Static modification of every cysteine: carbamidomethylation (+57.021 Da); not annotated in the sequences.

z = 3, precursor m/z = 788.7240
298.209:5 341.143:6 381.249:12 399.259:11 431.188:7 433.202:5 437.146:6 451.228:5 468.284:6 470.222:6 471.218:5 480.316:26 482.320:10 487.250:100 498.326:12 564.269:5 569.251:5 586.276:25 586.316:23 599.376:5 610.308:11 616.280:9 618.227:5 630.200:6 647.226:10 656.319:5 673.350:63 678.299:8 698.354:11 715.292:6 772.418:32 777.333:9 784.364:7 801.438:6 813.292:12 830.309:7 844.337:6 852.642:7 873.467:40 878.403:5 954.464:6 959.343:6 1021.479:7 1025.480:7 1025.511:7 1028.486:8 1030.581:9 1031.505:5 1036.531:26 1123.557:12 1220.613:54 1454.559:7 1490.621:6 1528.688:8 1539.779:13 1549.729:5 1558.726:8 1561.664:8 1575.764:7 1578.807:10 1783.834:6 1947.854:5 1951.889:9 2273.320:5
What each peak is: 487.250 [y4], 586.316 [y5], 673.350 [y6], 772.418 [y7], 873.467 [y8], 1036.531 [y9], 1123.557 [y10], 1220.613 [y11], 298.209 [b3], 399.259 [b4], 498.326 [b5], 599.376 [b6], 801.438 [b8], 470.222 [y4-NH3], 656.319 [y6-NH3], 381.249 [b4-H2O], 480.316 [b5-H2O], 341.143 [internal-PEN]
Ranked matches:
- AIITVTDSNDNPSYTVSVPENK | 0.99
PTMs: none; Elemental formula: C101H162N26O39; Calculated monoisotopic mass: 2363.1492 Da; Mass error: +0.4 ppm; Intensity explained: 56%; Neutral mass: 2363.150 Da

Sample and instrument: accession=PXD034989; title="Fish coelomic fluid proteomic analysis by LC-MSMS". Proteins were proteolysed with trypsin. Recorded on timsTOF Pro.